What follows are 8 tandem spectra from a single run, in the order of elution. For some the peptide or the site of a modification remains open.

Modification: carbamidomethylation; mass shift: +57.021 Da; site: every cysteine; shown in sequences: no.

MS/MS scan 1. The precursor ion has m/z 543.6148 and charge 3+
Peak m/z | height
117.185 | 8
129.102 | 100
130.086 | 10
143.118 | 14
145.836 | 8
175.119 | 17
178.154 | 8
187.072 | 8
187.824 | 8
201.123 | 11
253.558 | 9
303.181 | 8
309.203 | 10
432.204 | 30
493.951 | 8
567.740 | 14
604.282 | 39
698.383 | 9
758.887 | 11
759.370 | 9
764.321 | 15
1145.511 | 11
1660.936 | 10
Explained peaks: a2 (143.12); y1 (175.12); y3 (432.20); y5 (604.28); y6 (764.32); y10 (1145.51)
Peptide: LGGKKPGQVCTAPCR (confidence 90%)

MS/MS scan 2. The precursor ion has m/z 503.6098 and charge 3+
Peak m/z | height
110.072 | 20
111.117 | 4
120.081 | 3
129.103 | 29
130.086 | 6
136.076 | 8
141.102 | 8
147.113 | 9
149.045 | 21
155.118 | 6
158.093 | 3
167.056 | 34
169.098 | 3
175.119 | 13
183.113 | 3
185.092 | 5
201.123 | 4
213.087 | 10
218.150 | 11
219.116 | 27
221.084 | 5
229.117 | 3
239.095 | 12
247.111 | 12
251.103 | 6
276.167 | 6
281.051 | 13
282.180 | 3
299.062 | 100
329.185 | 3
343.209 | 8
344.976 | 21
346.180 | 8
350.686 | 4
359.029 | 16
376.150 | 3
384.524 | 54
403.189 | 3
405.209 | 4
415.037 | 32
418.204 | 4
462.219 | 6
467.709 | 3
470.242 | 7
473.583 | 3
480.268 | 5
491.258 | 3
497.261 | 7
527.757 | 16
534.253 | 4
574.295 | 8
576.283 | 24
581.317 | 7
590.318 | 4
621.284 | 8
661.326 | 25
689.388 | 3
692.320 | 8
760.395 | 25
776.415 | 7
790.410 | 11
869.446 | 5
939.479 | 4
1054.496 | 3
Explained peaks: no ion series assigned
Peptide: no peptide assigned

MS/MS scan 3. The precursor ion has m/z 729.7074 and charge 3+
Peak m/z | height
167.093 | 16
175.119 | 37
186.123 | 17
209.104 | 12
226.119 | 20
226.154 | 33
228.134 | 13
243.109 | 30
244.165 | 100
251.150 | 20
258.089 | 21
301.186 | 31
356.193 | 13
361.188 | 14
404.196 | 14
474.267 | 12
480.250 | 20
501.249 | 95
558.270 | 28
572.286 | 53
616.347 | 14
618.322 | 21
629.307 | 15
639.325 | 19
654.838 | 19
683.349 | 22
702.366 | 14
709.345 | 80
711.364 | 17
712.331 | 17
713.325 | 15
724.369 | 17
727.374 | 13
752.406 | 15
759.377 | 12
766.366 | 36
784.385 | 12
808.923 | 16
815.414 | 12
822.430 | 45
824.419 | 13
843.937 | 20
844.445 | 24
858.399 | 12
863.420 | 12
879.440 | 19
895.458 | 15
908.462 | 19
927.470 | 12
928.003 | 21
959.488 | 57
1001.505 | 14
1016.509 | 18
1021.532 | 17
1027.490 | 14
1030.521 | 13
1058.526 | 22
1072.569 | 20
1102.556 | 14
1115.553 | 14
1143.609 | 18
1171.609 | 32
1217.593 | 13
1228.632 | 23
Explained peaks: no ion series assigned
Peptide: no peptide assigned

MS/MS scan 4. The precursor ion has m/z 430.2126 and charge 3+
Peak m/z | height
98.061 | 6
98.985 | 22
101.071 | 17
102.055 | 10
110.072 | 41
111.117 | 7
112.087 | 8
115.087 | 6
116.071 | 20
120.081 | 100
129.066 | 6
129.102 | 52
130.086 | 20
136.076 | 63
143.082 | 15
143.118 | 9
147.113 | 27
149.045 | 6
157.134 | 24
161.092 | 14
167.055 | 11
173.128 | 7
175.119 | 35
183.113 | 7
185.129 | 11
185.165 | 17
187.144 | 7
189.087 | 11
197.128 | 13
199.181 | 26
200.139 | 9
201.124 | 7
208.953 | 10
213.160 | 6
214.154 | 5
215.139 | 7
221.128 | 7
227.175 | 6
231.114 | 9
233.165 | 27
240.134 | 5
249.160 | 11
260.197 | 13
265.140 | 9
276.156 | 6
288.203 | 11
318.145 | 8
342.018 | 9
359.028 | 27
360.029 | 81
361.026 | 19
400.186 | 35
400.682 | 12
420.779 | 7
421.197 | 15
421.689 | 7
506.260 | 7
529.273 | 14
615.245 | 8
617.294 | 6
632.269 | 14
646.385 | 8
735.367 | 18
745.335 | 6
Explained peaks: no ion series assigned
Peptide: no reliable match

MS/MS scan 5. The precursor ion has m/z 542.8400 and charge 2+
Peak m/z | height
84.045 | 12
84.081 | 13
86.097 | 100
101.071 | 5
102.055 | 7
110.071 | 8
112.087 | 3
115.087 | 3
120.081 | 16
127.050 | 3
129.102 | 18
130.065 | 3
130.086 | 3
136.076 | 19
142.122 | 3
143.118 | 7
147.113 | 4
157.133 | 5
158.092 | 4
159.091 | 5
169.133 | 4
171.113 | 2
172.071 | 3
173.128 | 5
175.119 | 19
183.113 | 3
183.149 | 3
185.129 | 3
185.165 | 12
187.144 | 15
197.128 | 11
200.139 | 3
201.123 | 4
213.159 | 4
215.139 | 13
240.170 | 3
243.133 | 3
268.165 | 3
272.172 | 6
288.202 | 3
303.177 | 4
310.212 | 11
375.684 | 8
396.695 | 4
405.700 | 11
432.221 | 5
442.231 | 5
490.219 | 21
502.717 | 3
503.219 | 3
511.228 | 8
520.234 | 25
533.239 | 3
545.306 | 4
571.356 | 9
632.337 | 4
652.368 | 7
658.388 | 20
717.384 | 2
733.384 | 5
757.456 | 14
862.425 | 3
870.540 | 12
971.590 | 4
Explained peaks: Imm-L/I (86.10); Imm-R-NH3 (112.09); y1-NH3 (158.09); int VT-CO (173.13); y1 (175.12); int VT-H2O (183.11); int LV-CO (185.17); a2 (187.14); b2-H2O (197.13); int VT (201.12); int LV (213.16); b2 (215.14); b3-H2O (310.21); y5 (571.36); y6 (658.39); y7 (757.46); y8 (870.54); y9 (971.59)
Peptide: ITLVSPVVTR (confidence 98%)

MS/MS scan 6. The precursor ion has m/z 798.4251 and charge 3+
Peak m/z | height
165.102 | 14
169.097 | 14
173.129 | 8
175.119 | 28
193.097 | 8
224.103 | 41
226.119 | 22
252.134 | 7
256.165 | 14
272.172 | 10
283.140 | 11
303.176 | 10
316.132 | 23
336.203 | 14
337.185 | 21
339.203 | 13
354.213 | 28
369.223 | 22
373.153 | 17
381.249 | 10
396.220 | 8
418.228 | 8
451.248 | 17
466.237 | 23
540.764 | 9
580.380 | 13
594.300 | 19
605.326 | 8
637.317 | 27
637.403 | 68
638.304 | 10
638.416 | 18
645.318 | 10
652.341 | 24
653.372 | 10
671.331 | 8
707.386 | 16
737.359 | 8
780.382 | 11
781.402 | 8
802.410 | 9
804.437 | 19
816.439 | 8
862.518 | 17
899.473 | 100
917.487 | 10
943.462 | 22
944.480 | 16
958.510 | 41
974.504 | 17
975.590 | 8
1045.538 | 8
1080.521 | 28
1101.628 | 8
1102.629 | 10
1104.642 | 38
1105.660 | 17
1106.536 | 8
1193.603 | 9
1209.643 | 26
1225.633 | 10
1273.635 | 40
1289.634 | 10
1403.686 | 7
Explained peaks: no ion series assigned
Peptide: unknown

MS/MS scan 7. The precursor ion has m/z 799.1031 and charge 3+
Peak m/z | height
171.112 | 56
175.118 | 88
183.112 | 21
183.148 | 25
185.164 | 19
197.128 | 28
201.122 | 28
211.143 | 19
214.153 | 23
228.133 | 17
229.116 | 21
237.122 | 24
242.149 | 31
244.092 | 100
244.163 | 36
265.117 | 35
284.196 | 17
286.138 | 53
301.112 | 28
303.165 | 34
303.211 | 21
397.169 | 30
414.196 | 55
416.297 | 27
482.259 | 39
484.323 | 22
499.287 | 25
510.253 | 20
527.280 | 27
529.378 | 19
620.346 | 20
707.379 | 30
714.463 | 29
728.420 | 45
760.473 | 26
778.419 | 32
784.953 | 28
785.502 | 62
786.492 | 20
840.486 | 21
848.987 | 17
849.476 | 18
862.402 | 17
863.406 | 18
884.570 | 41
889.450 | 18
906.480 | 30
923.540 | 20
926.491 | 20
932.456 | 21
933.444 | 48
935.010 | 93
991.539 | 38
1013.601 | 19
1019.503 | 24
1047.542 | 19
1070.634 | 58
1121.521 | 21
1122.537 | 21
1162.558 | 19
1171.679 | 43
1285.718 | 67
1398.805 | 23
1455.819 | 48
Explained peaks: no ion series assigned
Peptide: no confident match

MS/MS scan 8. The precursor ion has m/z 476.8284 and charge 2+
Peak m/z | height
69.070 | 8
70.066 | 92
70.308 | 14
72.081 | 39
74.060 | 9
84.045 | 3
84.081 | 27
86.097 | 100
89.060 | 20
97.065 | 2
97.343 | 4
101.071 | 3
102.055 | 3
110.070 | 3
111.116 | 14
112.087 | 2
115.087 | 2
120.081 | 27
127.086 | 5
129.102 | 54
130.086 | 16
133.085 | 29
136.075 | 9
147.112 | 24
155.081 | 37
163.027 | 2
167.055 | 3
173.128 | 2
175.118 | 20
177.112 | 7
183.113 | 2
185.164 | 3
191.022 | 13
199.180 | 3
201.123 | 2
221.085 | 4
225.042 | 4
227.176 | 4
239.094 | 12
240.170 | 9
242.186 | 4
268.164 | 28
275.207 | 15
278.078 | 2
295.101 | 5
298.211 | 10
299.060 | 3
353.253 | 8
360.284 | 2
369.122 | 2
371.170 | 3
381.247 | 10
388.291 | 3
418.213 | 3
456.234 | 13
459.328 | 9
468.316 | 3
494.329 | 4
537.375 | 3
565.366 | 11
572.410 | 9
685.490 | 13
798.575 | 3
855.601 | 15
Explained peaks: no ion series assigned
Peptide: unknown

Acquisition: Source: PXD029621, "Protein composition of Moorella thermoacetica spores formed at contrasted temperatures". The sample under study is from Moorella thermoacetica ATCC 39073. The study asks how sporulation temperature affects the structure and protein composition of Moorella thermoacetica spores. Spores were produced at the optimal (55 °C) or low-limit (45 °C) temperature, and total spore protein extracts were compared by label-free shotgun proteomics on three biological replicates per temperature. Experimental condition: strain: ATCC 39073; material: spores; treatment: sporulation at 55 °C; medium: meat liver agar; extract: total spore protein extract. Protein digestion was performed with trypsin. The measurements used Exactive Plus as the mass spectrometer and HCD for fragmentation.